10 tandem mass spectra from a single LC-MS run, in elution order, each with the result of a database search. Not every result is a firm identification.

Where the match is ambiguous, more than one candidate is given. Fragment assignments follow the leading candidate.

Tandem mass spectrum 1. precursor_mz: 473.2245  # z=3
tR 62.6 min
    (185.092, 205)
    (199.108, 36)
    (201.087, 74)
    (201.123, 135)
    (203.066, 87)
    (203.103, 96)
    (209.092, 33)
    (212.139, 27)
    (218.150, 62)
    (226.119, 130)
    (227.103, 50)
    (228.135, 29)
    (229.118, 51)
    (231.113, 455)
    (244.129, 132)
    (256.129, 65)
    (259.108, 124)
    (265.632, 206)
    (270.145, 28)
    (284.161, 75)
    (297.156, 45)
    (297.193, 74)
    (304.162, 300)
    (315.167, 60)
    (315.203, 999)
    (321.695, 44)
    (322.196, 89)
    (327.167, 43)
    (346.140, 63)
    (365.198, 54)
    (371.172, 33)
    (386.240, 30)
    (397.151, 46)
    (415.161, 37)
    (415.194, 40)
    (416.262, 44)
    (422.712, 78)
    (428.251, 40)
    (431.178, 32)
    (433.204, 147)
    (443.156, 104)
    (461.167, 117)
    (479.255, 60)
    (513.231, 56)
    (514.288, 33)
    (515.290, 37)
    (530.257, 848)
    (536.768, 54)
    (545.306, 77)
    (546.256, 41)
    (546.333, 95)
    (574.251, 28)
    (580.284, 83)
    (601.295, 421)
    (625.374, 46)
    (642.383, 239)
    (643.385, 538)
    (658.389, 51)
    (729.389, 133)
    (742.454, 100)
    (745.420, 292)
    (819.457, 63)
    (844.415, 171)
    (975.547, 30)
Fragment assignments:
- y4, 530.257
- a2, 231.113
- y5, 601.295
- y2, 304.162
- y4++, 265.632
- y7, 844.415
- y3, 433.204
- internal DI-CO, 201.123
- y6, 729.389
- internal DK, 244.129
- b2, 259.108
- b4, 461.167
- b4-H2O, 443.156
- internal SD, 203.066
- y10++, 580.284
- y7++, 422.712
- internal KAP, 297.193
- b3, 346.140
- y8++, 479.255
- internal DKA, 315.167
- y4-NH3, 513.231
- y9++, 536.768
- y6++, 365.198
- internal DI, 229.118
- internal PE, 227.103
- a5, 546.256
- internal IDKA, 428.251
- y3-H2O, 415.194
- internal PE-CO, 199.108
- internal PE-H2O, 209.092
- internal SDID, 431.178
- b5, 574.251
Putative peptide: (-18.01)-EFSDIDKAPEER (70%)

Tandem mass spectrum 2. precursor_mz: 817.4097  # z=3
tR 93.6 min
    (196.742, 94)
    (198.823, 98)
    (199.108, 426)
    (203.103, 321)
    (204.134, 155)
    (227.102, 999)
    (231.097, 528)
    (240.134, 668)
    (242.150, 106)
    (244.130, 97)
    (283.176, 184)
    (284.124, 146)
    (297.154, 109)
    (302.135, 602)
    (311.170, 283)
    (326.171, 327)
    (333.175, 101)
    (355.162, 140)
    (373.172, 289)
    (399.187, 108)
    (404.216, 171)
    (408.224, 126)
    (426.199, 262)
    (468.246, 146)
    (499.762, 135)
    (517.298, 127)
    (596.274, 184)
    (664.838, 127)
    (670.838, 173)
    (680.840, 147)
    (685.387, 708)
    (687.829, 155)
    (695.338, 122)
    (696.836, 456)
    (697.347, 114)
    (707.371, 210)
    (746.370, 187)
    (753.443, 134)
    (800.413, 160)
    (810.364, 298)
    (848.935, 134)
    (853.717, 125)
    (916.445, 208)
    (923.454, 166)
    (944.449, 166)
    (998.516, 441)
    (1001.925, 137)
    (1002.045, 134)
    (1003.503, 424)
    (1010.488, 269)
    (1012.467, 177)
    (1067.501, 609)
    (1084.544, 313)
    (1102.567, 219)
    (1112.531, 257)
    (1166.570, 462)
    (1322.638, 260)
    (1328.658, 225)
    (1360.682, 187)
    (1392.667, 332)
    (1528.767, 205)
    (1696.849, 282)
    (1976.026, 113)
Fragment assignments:
- y7, 685.387
- internal AAP, 240.134
- b3, 302.135
- b2, 231.097
- y26-NH3++, 1166.570
- a2, 203.103
- b4, 373.172
- internal AAAP, 311.170
- y18, 1696.849
- b5-H2O, 426.199
- y16, 1528.767
- y14, 1360.682
- y4, 404.216
- y9, 923.454
- y17++, 800.413
- y2, 204.134
- y14++, 680.840
- b3-H2O, 284.124
- b4-H2O, 355.162
- y18++, 848.935
- y5, 517.298
- internal PAAAP, 408.224
- y3, 333.175
- internal AAT, 244.130
Putative peptide: TEAAAPAAAPAPAPAATPTDPALAEGK, carrying a sodium ion in place of a proton (+21.982 Da) at an undetermined site (90%)
Source protein: Cytochrome c-555, membrane-bound (CT0073, Q8KG95)

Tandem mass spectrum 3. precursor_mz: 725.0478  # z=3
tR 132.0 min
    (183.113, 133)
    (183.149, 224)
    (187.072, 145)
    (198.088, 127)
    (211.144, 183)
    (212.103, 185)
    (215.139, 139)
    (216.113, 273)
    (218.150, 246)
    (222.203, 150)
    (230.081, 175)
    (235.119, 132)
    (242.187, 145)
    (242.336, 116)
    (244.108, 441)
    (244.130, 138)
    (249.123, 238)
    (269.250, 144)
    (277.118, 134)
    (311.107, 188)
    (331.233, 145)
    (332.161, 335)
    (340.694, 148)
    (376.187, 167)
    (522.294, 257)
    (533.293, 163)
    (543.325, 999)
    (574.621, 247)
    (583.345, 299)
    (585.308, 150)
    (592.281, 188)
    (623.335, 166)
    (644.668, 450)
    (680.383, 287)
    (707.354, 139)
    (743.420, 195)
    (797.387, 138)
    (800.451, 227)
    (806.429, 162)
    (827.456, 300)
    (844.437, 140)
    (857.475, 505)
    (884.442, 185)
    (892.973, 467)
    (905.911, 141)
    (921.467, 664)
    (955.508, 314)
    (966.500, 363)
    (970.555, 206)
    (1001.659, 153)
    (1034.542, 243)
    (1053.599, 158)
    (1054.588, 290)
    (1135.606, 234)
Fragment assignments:
- y5, 543.325
- y8, 955.508
- y7, 827.456
- y9, 1054.588
- y6, 680.383
- y6++, 340.694
Putative peptide: AGIPLKDM(+15.99)EFVQFHPTGLR isolated at M+1 (90%)
Modified residues: oxidation on M8 | Monoisotopic mass: 2171.1197 Da | Source protein: succinate dehydrogenase (CT2042, Q8KAV9)

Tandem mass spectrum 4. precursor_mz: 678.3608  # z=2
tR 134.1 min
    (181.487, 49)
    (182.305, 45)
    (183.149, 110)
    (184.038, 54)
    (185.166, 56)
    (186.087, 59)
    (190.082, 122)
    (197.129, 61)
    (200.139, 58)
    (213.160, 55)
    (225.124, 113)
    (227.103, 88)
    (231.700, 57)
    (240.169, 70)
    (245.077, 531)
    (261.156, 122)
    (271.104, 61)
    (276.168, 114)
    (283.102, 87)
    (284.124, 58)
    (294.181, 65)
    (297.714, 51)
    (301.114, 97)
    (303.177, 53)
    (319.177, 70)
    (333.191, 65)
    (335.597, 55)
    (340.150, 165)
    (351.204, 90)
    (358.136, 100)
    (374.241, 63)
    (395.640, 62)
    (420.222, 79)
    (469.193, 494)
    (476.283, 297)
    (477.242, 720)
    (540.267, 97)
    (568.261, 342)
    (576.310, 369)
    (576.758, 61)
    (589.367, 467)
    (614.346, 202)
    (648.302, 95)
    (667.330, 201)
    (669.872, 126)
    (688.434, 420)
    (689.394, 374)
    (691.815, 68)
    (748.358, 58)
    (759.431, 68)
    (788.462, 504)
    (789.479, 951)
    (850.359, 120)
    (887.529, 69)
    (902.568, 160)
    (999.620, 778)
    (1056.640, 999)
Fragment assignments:
- y5, 477.242
- y8, 788.462
- b4, 469.193
- y7, 689.394
- y6, 576.310
- b5, 568.261
- b6, 667.330
- b3, 340.150
- y2, 276.168
- b2, 225.124
- a5, 540.267
- y4, 420.222
- y9, 887.529
- a2, 197.129
Putative peptide: (-18.01)-EIDEVVLVGGSTR (75%)

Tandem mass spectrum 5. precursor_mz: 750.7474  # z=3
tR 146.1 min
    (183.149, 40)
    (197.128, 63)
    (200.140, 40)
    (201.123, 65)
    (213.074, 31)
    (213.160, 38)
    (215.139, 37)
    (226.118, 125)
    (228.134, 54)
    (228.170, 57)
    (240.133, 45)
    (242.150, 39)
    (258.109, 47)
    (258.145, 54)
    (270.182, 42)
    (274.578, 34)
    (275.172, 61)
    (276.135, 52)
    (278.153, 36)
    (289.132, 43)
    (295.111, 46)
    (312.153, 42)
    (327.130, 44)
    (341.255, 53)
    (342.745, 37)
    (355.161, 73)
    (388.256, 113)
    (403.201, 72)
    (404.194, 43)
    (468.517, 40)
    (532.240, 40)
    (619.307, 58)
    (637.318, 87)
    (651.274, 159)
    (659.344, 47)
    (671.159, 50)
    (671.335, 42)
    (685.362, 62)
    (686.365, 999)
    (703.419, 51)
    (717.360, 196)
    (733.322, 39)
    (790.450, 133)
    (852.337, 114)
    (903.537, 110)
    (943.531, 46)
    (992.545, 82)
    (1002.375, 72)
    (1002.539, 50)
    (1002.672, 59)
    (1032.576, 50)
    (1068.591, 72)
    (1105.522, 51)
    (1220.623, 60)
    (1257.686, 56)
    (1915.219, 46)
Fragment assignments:
- y7, 790.450
- y3, 388.256
- y8, 903.537
- b9, 992.545
- y2, 275.172
- b2, 228.170
- y11, 1257.686
- y2-NH3, 258.145
- b3, 341.255
- y6, 703.419
- y18-H2O++, 1002.539
- y9, 1032.576
Putative peptide: VKIGDKTYSPQEISAMILQK isolated at M+1 (90%)
Modified residues: none | Monoisotopic mass: 2248.2137 Da | Source protein: Chaperone protein DnaK (dnaK, Q8KEP3)

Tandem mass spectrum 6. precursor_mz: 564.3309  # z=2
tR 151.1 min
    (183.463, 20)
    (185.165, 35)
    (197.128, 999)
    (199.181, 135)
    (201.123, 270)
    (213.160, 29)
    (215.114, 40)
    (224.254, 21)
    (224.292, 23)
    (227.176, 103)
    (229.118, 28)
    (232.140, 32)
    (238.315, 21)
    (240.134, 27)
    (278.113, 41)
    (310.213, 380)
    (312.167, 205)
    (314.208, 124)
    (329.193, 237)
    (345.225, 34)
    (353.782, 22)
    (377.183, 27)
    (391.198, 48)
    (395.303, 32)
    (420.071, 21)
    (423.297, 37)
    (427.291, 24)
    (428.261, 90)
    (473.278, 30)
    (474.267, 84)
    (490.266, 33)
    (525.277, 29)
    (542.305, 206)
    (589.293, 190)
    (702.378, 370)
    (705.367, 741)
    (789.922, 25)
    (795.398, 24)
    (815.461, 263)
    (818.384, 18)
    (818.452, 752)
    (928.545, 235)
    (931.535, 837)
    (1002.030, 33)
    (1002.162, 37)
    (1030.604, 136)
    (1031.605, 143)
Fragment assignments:
- b2, 197.128
- y8, 931.535
- y7, 818.452
- y6, 705.367
- b3, 310.213
- y3, 329.193
- y5, 542.305
- y3-NH3, 312.167
- y9 iso1, 1031.605
- y9, 1030.604
- internal II-CO, 199.181
- internal II, 227.176
- y4, 428.261
- internal IYN, 391.198
- internal YN, 278.113
- y2-NH3, 215.114
- b4, 423.297
- internal VI-CO, 185.165
- internal IYNV, 490.266
- y2, 232.140
- a4, 395.303
- y5-NH3, 525.277
- internal VI, 213.160
- internal YNV, 377.183
Putative peptide: PVIIYNVPGR (99%)
Modified residues: none | Monoisotopic mass: 1126.6499 Da | Source protein: 4-hydroxy-tetrahydrodipicolinate synthase (dapA, Q8KC06)

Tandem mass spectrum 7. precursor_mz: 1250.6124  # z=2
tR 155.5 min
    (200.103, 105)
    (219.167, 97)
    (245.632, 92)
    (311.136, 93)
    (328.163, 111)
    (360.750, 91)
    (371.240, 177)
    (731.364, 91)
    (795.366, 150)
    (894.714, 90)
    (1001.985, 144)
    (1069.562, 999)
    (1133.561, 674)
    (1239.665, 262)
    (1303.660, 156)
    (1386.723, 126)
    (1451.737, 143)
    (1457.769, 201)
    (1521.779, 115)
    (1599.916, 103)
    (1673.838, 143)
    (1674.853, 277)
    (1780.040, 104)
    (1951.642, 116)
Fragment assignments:
- y10-CH4SO, 1069.562
- y10, 1133.561
- y12-CH4SO, 1239.665
- y14-CH4SO, 1457.769
- y3-CH4SO, 371.240
- y12, 1303.660
- y7, 795.366
- y14, 1521.779
- internal QAQ, 328.163
- y7-CH4SO, 731.364
Putative peptide: GTQAQYISEAFGIPQISTGDM(+15.99)LR isolated at M+1 (60%)

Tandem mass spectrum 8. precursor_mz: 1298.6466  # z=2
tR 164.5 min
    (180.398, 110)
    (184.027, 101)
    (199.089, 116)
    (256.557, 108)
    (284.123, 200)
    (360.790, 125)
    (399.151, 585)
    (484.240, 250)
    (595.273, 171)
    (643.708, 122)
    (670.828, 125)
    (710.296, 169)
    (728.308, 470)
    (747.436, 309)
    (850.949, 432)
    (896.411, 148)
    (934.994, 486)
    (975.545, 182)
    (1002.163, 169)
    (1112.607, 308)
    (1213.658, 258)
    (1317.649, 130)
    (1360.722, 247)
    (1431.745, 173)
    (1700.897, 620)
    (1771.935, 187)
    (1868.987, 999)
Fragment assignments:
- y18, 1868.987
- y16, 1700.897
- b4, 399.151
- y18++, 934.994
- b7, 728.308
- y16++, 850.949
- y7, 747.436
- y10, 1112.607
- y11, 1213.658
- y12, 1360.722
- b3, 284.123
- y17, 1771.935
- y9, 975.545
- y13, 1431.745
- b6-H2O, 595.273
- b7-H2O, 710.296
- b9, 896.411
Putative peptide: PADDLTDPAPATAFTHLDATTVLSR (90%)
Modified residues: none | Monoisotopic mass: 2595.2817 Da | Source protein: ATP synthase subunit beta 2 (atpD2, Q8KAC9)

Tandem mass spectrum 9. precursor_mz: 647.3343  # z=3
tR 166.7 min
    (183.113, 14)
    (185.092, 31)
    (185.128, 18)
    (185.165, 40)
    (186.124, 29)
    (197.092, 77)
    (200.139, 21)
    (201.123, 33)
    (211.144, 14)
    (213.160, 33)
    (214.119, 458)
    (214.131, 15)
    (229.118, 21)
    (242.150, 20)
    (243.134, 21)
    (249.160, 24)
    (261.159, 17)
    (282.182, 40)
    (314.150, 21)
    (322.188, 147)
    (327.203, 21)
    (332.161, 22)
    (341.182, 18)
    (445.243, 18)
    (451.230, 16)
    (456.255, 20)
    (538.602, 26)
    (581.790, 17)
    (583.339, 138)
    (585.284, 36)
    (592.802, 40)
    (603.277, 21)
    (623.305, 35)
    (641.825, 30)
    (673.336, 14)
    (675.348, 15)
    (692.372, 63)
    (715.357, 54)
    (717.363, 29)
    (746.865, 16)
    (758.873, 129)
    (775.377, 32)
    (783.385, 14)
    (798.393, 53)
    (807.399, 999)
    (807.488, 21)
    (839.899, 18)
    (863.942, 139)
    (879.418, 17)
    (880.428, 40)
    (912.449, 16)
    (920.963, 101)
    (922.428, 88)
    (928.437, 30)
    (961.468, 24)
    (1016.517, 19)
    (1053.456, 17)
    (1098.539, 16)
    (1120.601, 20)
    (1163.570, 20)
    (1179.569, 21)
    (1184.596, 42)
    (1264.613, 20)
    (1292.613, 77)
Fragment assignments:
- y14++, 807.399
- b2, 214.119
- y2, 322.188
- y15++, 863.942
- y13++, 758.873
- y16++, 920.963
- b2-NH3, 197.092
- y5, 692.372
- y12++, 715.357
- y14-H2O++, 798.393
- internal LV-CO, 185.165
- y10++, 585.284
- internal LV, 213.160
- internal PS, 185.092
- y11++, 641.825
- a2, 186.124
- y14+++, 538.602
- internal PSF, 332.161
- internal PSF-H2O, 314.150
- internal IE, 243.134
- b3, 327.203
- internal QI, 242.150
- internal VSPG, 341.182
- internal IPSF, 445.243
- y9-NH3, 1053.456
- internal FL, 261.159
- y3, 451.230
- y16-NH3++, 912.449
- y5-NH3, 675.348
- internal IP, 211.144
Putative peptide: VNIPSFLVSPGDQIEFR, carrying a sodium ion in place of a proton (+21.982 Da) at an undetermined site (90%)
Source protein: Small ribosomal subunit protein uS4 (rpsD, P59129)

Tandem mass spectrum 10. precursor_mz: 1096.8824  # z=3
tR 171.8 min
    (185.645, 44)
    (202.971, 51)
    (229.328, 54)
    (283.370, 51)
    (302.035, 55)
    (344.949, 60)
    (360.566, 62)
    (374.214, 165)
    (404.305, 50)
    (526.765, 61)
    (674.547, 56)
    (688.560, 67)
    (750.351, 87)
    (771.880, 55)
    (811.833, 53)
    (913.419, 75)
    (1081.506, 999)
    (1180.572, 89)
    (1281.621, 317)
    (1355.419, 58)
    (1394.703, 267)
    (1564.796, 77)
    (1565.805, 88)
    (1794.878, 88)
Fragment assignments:
- y9, 1081.506
- y11, 1281.621
- y12, 1394.703
- y3, 374.214
- y10, 1180.572
- y14 iso1, 1565.805
- y6, 750.351
- y14, 1564.796
- y7, 913.419
Putative peptide: M(+15.99)KQTAEDFLGEKVTEAVITVPAYFNDAQR isolated at M+1 (90%)
Modified residues: oxidation on M1 | Monoisotopic mass: 3286.6180 Da | Source protein: Chaperone protein DnaK (dnaK, Q8KEP3)

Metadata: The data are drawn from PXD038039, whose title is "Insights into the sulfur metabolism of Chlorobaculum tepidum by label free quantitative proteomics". Sample from Chlorobaculum tepidum TLS. Lysis in S-TRAP buffer, TCEP/IAA, S-TRAP digestion, C18 desalting; nanoLC (C18, 45 min gradient for globules, 180 min for cells) on Orbitrap Fusion Lumos, DDA, HCD. Conditions of this sample: material: whole cell lysate; time: 40 hours post incubation. Proteins were subjected to digestion with trypsin. Peptides were fragmented with HCD.